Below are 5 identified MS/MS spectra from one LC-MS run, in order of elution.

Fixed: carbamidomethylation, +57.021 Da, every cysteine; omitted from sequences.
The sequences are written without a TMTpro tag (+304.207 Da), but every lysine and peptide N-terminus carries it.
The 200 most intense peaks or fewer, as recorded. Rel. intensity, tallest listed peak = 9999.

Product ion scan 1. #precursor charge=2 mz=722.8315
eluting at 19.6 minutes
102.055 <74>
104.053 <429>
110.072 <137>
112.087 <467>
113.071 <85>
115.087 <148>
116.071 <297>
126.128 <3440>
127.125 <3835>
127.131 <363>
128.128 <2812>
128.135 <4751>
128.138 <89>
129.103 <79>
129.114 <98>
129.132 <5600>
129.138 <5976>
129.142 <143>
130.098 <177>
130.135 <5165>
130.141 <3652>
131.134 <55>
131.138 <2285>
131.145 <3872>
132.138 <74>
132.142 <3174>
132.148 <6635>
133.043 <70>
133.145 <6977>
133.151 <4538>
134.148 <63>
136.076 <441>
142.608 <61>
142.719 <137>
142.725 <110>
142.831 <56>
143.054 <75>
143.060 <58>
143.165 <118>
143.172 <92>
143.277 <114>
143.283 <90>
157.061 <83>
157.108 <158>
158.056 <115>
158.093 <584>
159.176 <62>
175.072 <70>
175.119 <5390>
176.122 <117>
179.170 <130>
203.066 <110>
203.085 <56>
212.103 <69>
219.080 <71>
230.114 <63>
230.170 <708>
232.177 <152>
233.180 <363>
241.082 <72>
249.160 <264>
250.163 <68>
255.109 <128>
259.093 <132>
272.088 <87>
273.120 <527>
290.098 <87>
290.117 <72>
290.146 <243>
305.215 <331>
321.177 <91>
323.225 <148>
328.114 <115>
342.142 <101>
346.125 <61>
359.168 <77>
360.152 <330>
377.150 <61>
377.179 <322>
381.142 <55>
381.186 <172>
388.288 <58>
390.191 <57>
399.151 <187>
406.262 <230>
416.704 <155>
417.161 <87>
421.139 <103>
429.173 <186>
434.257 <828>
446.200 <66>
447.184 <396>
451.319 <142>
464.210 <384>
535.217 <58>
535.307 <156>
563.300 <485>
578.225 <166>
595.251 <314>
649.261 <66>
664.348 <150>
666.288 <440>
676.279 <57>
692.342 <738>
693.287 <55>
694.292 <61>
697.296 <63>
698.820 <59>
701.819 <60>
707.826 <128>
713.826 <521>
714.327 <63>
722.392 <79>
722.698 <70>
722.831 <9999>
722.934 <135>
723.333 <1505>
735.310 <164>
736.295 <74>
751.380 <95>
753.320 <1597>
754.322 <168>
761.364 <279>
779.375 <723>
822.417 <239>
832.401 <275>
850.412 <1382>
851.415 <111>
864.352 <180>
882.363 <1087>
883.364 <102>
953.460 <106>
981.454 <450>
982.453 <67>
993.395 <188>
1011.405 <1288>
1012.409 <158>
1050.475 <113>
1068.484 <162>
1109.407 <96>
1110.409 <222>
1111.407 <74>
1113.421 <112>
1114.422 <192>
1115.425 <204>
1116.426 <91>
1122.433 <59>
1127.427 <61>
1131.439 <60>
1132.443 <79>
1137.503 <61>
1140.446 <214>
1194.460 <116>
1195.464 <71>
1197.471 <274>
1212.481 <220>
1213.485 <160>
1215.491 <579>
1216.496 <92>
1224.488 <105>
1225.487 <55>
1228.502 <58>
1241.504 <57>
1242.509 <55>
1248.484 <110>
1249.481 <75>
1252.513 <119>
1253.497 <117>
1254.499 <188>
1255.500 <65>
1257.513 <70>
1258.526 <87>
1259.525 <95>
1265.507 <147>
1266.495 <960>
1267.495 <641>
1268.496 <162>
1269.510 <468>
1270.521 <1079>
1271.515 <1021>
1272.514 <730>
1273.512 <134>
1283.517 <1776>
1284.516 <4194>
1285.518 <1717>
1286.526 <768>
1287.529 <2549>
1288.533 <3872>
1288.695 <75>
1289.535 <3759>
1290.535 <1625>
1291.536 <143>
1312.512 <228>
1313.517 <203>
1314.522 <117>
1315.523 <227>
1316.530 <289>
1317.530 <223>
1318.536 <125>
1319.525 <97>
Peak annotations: y1 at 175.119, y2 at 290.146, y3 at 377.179, y4 at 464.210, y5 at 595.251, y6 at 666.288, y7 at 753.320, y8 at 882.363, y9 at 1011.405, b1 at 434.257, b2 at 563.300, b3 at 692.342, b4 at 779.375, b5 at 850.412, b6 at 981.454, b7 at 1068.484, y1-H2O at 157.108, y1-NH3 at 158.093, y2-NH3 at 273.120, y3-H2O at 359.168, y3-NH3 at 360.152, y4-H2O at 446.200, y4-NH3 at 447.184, y5-NH3 at 578.225, y6-NH3 at 649.261, y7-H2O at 735.310, y7-NH3 at 736.295, y8-H2O at 864.352, y9-H2O at 993.395, b4-H2O at 761.364, b5-H2O at 832.401, b7-H2O at 1050.475, b8-H2O at 1137.503, a1 at 406.262, a2 at 535.307, a3 at 664.348, a4 at 751.380, a5 at 822.417, a6 at 953.460, precursor-H2O²⁺ at 713.826, precursor²⁺ at 722.831, SS-H2O internal at 157.061, SS internal at 175.072, SD internal at 203.066, AM internal at 203.085, MS internal at 219.080, EE-H2O internal at 241.082, EE internal at 259.093, SSD-H2O internal at 272.088, SSD internal at 290.098, SAM internal at 290.117, EES-H2O internal at 328.114, EES internal at 346.125, SAMS internal at 377.150, EESA internal at 417.161, MSSD internal at 421.139, immonium E at 102.055, immonium M at 104.053, immonium R-NH3 at 112.087, immonium R at 129.114, cleaved tag at 305.215, reporter at 126.128, reporter at 127.125, reporter at 127.131, reporter at 128.128, reporter at 128.135, reporter at 128.138, reporter at 129.132, reporter at 129.138, reporter at 129.142, reporter at 130.135, reporter at 130.141, reporter at 131.134, reporter at 131.138, reporter at 131.145, reporter at 132.138, reporter at 132.142, reporter at 132.148, reporter at 133.145, reporter at 133.151, reporter at 134.148, y1+i at 176.122, precursor-H2O²⁺+i at 714.327, precursor²⁺+i at 723.333, y7+i at 754.322, b5+i at 851.415, y8+i at 883.364, b6+i at 982.453, y9+i at 1012.409
Proposed sequence: EEESAMSSDR, 0.99
Intensity explained: 72%
Protein: Myosin phosphatase Rho-interacting protein (MPRIP, Q6WCQ1)
Precursor neutral mass: 1443.648 Da

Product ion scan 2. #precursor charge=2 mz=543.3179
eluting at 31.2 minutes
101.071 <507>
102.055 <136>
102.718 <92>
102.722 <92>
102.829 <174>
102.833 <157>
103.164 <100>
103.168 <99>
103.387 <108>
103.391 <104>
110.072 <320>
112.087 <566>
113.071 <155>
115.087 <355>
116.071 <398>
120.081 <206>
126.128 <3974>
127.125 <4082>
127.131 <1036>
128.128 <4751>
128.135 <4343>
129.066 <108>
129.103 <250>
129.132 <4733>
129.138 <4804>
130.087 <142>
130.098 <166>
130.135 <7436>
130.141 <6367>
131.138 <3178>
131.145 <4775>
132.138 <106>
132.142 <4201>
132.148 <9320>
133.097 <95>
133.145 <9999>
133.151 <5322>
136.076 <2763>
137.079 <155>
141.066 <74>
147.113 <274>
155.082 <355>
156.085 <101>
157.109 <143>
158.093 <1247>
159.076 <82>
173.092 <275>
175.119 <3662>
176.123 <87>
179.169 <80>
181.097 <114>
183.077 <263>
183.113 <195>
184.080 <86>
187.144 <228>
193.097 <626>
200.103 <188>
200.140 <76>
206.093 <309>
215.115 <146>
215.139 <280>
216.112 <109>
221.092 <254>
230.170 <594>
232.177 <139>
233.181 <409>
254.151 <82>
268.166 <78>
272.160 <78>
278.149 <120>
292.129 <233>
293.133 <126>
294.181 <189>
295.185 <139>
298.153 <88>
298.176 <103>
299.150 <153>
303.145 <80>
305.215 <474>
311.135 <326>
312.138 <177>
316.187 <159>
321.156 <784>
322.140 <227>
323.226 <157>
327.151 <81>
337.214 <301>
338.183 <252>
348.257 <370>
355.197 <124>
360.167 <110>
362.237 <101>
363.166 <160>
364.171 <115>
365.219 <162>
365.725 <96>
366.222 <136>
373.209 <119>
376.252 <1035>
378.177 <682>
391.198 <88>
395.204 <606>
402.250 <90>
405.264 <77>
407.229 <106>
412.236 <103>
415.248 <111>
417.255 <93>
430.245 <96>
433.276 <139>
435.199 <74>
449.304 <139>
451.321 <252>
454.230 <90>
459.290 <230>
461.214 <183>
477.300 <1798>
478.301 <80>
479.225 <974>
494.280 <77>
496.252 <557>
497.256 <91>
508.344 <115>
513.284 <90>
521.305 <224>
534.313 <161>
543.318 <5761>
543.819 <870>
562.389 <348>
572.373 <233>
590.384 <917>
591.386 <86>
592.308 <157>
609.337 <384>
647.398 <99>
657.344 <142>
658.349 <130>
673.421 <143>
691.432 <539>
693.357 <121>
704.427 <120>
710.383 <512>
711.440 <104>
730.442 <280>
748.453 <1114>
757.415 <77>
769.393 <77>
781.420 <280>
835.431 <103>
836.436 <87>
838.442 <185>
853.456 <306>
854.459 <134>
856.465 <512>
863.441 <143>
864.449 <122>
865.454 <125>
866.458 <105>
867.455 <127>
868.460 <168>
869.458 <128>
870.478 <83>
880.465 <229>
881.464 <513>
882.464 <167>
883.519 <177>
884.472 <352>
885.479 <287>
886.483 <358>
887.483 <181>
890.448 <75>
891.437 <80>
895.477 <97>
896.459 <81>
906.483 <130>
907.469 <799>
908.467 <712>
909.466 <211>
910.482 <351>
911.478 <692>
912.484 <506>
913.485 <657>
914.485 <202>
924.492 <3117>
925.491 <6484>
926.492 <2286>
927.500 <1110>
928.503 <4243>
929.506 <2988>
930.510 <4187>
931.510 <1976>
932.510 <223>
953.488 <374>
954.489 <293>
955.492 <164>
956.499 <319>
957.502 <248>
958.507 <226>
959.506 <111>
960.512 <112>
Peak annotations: y1 at 175.119, y2 at 338.183, y3 at 395.204, y4 at 496.252, y5 at 609.337, y6 at 710.383, b1 at 376.252, b2 at 477.300, b3 at 590.384, b4 at 691.432, b5 at 748.453, y1-H2O at 157.109, y1-NH3 at 158.093, y2-NH3 at 321.156, y3-NH3 at 378.177, y4-NH3 at 479.225, y5-NH3 at 592.308, y6-NH3 at 693.357, b2-H2O at 459.290, b3-H2O at 572.373, b4-H2O at 673.421, b5-H2O at 730.442, a1 at 348.257, a2 at 449.304, a3 at 562.389, precursor-H2O²⁺ at 534.313, precursor²⁺ at 543.318, ITG-H2O internal at 254.151, ITG internal at 272.160, TIT-H2O internal at 298.176, TIT internal at 316.187, TGY internal at 322.140, TITG internal at 373.209, immonium R-NH3 at 112.087, immonium Y at 136.076, cleaved tag at 305.215, reporter at 126.128, reporter at 127.125, reporter at 127.131, reporter at 128.128, reporter at 128.135, reporter at 129.132, reporter at 129.138, reporter at 130.135, reporter at 130.141, reporter at 131.138, reporter at 131.145, reporter at 132.138, reporter at 132.142, reporter at 132.148, reporter at 133.145, reporter at 133.151, immonium Y+i at 137.079, y1+i at 176.123, b2+i at 478.301, y4+i at 497.256, precursor²⁺+i at 543.819, b3+i at 591.386
Proposed sequence: ATITGYR, 0.99
Intensity explained: 67%
Protein: Fibronectin (FN1, P02751)
Precursor neutral mass: 1084.621 Da

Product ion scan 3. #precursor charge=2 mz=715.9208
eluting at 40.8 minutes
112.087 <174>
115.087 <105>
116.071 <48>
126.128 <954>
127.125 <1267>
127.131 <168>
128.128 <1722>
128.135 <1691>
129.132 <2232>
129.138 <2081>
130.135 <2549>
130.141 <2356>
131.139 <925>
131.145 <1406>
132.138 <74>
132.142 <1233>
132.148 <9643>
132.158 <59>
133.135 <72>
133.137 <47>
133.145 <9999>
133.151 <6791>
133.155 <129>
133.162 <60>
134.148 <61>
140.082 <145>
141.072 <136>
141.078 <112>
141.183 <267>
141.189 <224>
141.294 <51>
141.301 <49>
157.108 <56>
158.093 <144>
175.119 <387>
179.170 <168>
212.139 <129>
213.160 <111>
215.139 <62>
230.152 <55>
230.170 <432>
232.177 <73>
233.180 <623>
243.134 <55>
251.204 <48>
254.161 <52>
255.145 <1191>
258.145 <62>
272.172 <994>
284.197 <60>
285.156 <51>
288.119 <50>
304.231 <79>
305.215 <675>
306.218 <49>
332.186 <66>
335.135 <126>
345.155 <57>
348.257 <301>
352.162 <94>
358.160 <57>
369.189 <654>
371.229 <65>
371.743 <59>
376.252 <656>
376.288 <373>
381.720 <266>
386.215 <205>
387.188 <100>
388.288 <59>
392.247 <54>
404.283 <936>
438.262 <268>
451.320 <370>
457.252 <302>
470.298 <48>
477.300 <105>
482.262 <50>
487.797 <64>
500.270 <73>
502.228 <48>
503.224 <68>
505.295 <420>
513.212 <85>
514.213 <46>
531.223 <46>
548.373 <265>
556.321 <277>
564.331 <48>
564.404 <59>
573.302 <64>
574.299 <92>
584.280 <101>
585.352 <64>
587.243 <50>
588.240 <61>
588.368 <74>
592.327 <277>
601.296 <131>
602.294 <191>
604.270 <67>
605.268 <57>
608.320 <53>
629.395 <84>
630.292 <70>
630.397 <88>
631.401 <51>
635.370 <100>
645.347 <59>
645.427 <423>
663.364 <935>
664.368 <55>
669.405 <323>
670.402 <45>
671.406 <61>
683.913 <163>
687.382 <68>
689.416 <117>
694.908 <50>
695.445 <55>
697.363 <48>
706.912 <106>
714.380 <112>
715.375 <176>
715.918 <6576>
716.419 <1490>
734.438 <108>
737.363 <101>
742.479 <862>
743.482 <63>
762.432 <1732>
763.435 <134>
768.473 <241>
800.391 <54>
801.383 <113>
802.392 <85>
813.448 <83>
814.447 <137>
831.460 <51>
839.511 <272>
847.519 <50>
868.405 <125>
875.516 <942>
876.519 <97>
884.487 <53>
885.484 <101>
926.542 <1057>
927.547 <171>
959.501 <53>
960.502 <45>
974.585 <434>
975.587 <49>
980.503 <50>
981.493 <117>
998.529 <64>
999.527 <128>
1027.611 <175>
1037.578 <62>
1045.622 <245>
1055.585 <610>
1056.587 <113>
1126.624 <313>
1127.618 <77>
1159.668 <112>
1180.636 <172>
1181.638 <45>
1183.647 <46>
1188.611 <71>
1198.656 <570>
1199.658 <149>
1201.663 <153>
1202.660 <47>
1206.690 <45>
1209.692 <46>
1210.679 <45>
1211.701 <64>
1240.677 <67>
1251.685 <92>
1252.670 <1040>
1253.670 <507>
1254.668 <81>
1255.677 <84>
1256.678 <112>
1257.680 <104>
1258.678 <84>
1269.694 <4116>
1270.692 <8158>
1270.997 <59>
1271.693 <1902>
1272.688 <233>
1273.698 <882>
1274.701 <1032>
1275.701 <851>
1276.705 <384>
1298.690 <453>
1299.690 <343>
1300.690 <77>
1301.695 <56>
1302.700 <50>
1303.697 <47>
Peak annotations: y1 at 175.119, y2 at 272.172, y3 at 386.215, y4 at 457.252, y5 at 556.321, y6 at 669.405, y7 at 768.473, y8 at 839.511, y9 at 926.542, y10 at 1055.585, b1 at 376.252, b2 at 505.295, b3 at 592.327, b4 at 663.364, b5 at 762.432, b6 at 875.516, b7 at 974.585, b8 at 1045.622, b9 at 1159.668, y1-H2O at 157.108, y1-NH3 at 158.093, y2-H2O at 254.161, y2-NH3 at 255.145, y3-NH3 at 369.189, y10-H2O at 1037.578, b4-H2O at 645.347, b8-H2O at 1027.611, a1 at 348.257, a2 at 477.300, a3 at 564.331, a4 at 635.370, a5 at 734.438, a6 at 847.519, precursor-H2O²⁺ at 706.912, precursor²⁺ at 715.918, SAV internal at 258.145, AVI internal at 284.197, VAN internal at 285.156, ESA internal at 288.119, SAVI internal at 371.229, ESAV internal at 387.188, immonium R-NH3 at 112.087, cleaved tag at 305.215, reporter at 126.128, reporter at 127.125, reporter at 127.131, reporter at 128.128, reporter at 128.135, reporter at 129.132, reporter at 129.138, reporter at 130.135, reporter at 130.141, reporter at 131.139, reporter at 131.145, reporter at 132.138, reporter at 132.142, reporter at 132.148, reporter at 133.137, reporter at 133.145, reporter at 133.151, reporter at 133.155, reporter at 134.148, cleaved tag+i at 306.218, b4+i at 664.368, precursor²⁺+i at 716.419, b5+i at 763.435, b6+i at 876.519, y9+i at 927.547, b7+i at 975.587, y10+i at 1056.587
Proposed sequence: AESAVIVANPR, 0.99
Intensity explained: 67%
Protein: Reticulon-4 (RTN4, Q9NQC3)
Precursor neutral mass: 1429.827 Da
Another precursor seems to contribute: VPSTPPPK/2 at m/z 715.95, with y1 at 451.320, y2 at 548.373, b3 at 588.368, y3 at 645.427, b4 at 689.416, y4 at 742.479

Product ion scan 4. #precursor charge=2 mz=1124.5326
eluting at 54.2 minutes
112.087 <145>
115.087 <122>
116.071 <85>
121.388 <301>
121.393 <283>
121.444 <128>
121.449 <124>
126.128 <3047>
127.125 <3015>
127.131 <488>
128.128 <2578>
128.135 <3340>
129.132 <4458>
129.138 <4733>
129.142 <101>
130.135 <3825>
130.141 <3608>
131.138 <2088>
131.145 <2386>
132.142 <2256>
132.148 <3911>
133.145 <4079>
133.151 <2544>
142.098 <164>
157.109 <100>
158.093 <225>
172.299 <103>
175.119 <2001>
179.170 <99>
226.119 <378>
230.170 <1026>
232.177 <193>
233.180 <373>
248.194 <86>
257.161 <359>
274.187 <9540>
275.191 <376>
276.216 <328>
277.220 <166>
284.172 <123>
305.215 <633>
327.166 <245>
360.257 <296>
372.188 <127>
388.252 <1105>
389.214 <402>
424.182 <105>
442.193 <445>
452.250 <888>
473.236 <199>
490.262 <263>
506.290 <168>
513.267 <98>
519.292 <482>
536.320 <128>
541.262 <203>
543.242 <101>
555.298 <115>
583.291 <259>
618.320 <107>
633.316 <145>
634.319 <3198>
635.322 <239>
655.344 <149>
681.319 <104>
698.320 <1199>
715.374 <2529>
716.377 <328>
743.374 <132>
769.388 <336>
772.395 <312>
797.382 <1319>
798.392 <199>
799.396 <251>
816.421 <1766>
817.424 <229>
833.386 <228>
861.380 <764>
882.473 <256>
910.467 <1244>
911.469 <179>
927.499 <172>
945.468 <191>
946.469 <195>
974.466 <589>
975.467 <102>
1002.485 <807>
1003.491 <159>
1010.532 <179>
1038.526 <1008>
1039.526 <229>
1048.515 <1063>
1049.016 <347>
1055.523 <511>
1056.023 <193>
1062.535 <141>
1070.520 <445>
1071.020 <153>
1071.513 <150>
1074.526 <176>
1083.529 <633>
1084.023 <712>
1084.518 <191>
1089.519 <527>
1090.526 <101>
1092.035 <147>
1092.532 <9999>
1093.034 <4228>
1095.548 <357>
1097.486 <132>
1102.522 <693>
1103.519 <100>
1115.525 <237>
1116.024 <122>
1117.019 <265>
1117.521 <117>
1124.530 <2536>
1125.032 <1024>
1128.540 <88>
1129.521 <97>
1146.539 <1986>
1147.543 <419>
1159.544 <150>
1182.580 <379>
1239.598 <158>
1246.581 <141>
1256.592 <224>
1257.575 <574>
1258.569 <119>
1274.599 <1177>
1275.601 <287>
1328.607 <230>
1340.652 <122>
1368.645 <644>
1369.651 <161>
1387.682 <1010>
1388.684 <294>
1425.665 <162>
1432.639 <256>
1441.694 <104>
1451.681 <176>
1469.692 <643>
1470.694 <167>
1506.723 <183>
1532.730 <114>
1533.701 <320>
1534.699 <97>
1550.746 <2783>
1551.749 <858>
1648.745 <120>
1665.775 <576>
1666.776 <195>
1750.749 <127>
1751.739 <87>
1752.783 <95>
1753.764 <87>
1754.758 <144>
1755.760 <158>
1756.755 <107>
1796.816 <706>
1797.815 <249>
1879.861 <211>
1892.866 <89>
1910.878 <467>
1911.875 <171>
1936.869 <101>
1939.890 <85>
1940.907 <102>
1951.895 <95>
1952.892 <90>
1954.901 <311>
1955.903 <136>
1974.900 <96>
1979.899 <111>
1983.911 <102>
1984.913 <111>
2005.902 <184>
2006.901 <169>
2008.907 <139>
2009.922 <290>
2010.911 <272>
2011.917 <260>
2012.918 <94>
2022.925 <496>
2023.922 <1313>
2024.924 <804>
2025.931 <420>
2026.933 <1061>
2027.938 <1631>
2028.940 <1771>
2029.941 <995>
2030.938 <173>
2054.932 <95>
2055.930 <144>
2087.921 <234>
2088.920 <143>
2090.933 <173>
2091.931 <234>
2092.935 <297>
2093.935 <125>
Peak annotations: y1 at 175.119, y2 at 274.187, y3 at 389.214, y4 at 490.262, y5 at 618.320, y6 at 715.374, y7 at 816.421, y8 at 945.468, y8²⁺ at 473.236, y9 at 1002.485, y10 at 1089.519, y11 at 1146.539, y12 at 1274.599, y13 at 1387.682, y14 at 1550.746, y15 at 1665.775, y15²⁺ at 833.386, y16 at 1796.816, b1 at 452.250, b2 at 583.291, b3 at 698.320, b4 at 861.380, b5 at 974.466, b6 at 1102.522, b7 at 1159.544, b8 at 1246.581, b10 at 1432.639, b11 at 1533.701, y1-H2O at 157.109, y1-NH3 at 158.093, y2-NH3 at 257.161, y3-NH3 at 372.188, y7-NH3 at 799.396, y11-NH3 at 1129.521, y12-H2O at 1256.592, y12-NH3 at 1257.575, y14-H2O at 1532.730, y15-NH3 at 1648.745, b2-CH4SO at 519.292, b3-CH4SO at 634.319, b4-CH4SO at 797.382, b5-CH4SO at 910.467, b6-CH4SO at 1038.526, b7-CH4SO at 1095.548, b8-CH4SO at 1182.580, b9-CH4SO at 1239.598, b10-CH4SO at 1368.645, b11-CH4SO at 1469.692, b15-CH4SO at 1910.878, b16-H2O at 2055.930, a2 at 555.298, a5 at 946.469, a6 at 1074.526, precursor-CH4SO²⁺ at 1092.532, precursor-H2O²⁺ at 1115.525, precursor²⁺ at 1124.530, PQ internal at 226.119, TPQ internal at 327.166, PQTD internal at 442.193, PQTDV internal at 541.262, immonium R-NH3 at 112.087, cleaved tag at 305.215, reporter at 126.128, reporter at 127.125, reporter at 127.131, reporter at 128.128, reporter at 128.135, reporter at 129.132, reporter at 129.138, reporter at 129.142, reporter at 130.135, reporter at 130.141, reporter at 131.138, reporter at 131.145, reporter at 132.142, reporter at 132.148, reporter at 133.145, reporter at 133.151, y2+i at 275.191, b3-CH4SO+i at 635.322, y6+i at 716.377, b4-CH4SO+i at 798.392, y7+i at 817.424, b5-CH4SO+i at 911.469, b5+i at 975.467, y9+i at 1003.491, b6-CH4SO+i at 1039.526, y10+i at 1090.526, precursor-CH4SO²⁺+i at 1093.034, b6+i at 1103.519, precursor-H2O²⁺+i at 1116.024, precursor²⁺+i at 1125.032, y11+i at 1147.543, y12-NH3+i at 1258.569, y12+i at 1275.601, b10-CH4SO+i at 1369.651, y13+i at 1388.684, b11-CH4SO+i at 1470.694, b11+i at 1534.699, y14+i at 1551.749, y15+i at 1666.776, y16+i at 1797.815, b15-CH4SO+i at 1911.875
Proposed sequence: M(+15.99)MDYLQGSGETPQTDVR, 0.98
Intensity explained: 81%
Protein: Neutral alpha-glucosidase AB (GANAB, Q14697)
Precursor neutral mass: 2247.051 Da

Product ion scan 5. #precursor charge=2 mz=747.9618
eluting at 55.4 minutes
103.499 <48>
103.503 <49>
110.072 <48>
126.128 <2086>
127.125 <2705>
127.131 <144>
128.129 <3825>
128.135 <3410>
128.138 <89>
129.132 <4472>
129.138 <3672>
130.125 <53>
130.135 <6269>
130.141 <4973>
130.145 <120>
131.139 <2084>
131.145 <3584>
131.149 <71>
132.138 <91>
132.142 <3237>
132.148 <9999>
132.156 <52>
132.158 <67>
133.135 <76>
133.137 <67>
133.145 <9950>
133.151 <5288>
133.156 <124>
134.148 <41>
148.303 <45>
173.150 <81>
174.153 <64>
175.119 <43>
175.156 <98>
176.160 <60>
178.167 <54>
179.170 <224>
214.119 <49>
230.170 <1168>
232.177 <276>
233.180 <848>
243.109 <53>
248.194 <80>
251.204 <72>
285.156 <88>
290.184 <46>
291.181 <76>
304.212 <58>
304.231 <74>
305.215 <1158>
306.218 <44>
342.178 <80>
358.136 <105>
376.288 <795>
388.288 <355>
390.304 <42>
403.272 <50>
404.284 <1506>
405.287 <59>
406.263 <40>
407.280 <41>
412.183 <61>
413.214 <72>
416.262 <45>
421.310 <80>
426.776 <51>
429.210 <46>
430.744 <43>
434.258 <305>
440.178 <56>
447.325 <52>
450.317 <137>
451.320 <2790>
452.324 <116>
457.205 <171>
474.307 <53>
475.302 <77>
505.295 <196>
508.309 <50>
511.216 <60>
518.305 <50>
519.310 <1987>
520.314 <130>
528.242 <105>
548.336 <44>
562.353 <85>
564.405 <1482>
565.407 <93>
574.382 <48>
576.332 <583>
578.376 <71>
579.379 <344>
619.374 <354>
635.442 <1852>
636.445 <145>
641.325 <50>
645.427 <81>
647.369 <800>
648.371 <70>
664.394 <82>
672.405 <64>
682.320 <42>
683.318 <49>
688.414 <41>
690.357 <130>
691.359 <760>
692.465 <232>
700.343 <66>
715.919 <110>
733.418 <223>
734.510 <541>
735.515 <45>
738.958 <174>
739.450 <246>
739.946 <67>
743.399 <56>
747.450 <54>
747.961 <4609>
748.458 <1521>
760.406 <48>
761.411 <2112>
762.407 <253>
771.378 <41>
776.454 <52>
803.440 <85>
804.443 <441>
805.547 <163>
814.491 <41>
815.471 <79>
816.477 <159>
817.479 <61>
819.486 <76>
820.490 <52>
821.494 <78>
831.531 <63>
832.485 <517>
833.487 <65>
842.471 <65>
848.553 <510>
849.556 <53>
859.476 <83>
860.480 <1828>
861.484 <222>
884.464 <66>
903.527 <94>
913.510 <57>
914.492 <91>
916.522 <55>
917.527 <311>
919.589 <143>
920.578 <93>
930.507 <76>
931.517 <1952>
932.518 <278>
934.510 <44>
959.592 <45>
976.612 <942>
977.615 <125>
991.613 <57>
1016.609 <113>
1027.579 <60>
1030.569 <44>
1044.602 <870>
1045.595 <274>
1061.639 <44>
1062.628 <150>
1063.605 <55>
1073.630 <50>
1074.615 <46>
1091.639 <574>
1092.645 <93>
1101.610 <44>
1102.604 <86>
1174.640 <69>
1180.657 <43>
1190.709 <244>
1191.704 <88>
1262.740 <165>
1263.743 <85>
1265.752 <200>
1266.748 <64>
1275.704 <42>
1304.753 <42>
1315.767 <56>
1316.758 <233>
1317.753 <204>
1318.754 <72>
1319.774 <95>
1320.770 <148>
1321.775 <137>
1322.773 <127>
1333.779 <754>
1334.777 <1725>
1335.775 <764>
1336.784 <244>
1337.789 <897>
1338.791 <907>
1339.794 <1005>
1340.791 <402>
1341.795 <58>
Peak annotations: y1 at 451.320, y2 at 564.405, y3 at 635.442, y4 at 734.510, y5 at 848.553, y6 at 919.589, y7 at 976.612, y8 at 1091.639, b1 at 404.284, b2 at 519.310, b3 at 576.332, b4 at 647.369, b5 at 761.411, b6 at 860.480, b7 at 931.517, b8 at 1044.602, y5-NH3 at 831.531, y7-NH3 at 959.592, y8-H2O at 1073.630, y8-NH3 at 1074.615, b5-H2O at 743.399, b6-H2O at 842.471, b7-H2O at 913.510, b7-NH3 at 914.492, b8-NH3 at 1027.579, a1 at 376.288, a3 at 548.336, a4 at 619.374, a5 at 733.418, a6 at 832.485, a7 at 903.527, a8 at 1016.609, precursor-H2O²⁺ at 738.958, precursor-NH3²⁺ at 739.450, precursor²⁺ at 747.961, NV internal at 214.119, GAN internal at 243.109, ANV internal at 285.156, GANV internal at 342.178, DGAN internal at 358.136, cleaved tag at 305.215, reporter at 126.128, reporter at 127.125, reporter at 127.131, reporter at 128.129, reporter at 128.135, reporter at 128.138, reporter at 129.132, reporter at 129.138, reporter at 130.135, reporter at 130.141, reporter at 130.145, reporter at 131.139, reporter at 131.145, reporter at 131.149, reporter at 132.138, reporter at 132.142, reporter at 132.148, reporter at 133.137, reporter at 133.145, reporter at 133.151, reporter at 133.156, reporter at 134.148, cleaved tag+i at 306.218, b1+i at 405.287, y1+i at 452.324, b2+i at 520.314, y2+i at 565.407, y3+i at 636.445, b4+i at 648.371, y4+i at 735.515, precursor-NH3²⁺+i at 739.946, precursor²⁺+i at 748.458, a6+i at 833.487, y5+i at 849.556, b6+i at 861.484, b7+i at 932.518, y7+i at 977.615, y8+i at 1092.645
Proposed sequence: VDGANVALK, 0.99
Intensity explained: 83%
Protein: Protein transport protein Sec31A (SEC31A, O94979)
Precursor neutral mass: 1493.909 Da
Another precursor seems to contribute: EAADIIQK/2 at m/z 748.45, with b2 at 505.295, y2 at 579.379, b4 at 691.359, y3 at 692.465, b5 at 804.443, y4 at 805.547, b6 at 917.527, y5 at 920.578, y6 at 991.613

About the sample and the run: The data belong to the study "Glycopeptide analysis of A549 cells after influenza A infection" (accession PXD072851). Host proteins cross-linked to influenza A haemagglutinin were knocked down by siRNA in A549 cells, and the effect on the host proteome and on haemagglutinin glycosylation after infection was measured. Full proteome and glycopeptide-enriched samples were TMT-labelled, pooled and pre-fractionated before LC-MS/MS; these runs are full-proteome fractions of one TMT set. Cells lysed in strong lysis buffer, trypsin digestion, TMT labelling, glycopeptide enrichment with phenylboronic acid beads (glyco proteome), off-line pre-fractionation, nano-LC-MS/MS on Orbitrap (Q Exactive Plus / Exploris 480). Sample conditions: organism: Homo sapiens; influenza A virus; strain: A549; material: cells; fraction: F14. Proteins were cut into peptides with trypsin. Precursor fragmentation: HCD.